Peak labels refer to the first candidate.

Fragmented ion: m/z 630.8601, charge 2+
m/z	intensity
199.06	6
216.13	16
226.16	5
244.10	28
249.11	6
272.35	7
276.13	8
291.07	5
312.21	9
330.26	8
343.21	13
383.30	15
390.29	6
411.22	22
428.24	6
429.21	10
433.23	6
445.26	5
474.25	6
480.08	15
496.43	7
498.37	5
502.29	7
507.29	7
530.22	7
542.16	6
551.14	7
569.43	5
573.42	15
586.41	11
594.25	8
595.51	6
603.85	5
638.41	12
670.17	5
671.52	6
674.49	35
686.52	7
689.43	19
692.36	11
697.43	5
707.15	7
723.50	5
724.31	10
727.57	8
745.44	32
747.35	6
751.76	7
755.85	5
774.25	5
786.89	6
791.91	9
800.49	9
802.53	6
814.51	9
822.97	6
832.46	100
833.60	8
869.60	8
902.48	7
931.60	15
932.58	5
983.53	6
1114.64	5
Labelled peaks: 502.29 y4 | 573.42 y5 +A | 674.49 y6 +T | 745.44 y7 +A | 832.46 y8 +S | 931.60 y9 +V | 330.26 b3 +ESL | 429.21 b4 +V | 727.57 y7-18 | 814.51 y8-18 | 199.06 b2-18 | 312.21 b3-18 | 411.22 b4-18 | 498.37 b5-18 | 569.43 b6-18 | 983.53 b10-18 | 833.60 y8+i | 932.58 y9+i
Sequence: ESLVSATAELIK - 99%
PTMs: none | Chemical formula: C55H97N13O20 | Mass error: +6.6 ppm | Backbone bonds with an ion: 6 of 11 | Order not shown by the fragments: E1-L3, E9-K12

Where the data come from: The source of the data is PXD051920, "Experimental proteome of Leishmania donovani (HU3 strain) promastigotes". Organism: Leishmania donovani. Cleavage enzyme: trypsin. The instrument was LTQ Orbitrap Velos. Expect fragment mass errors of up to 0.5 m/z.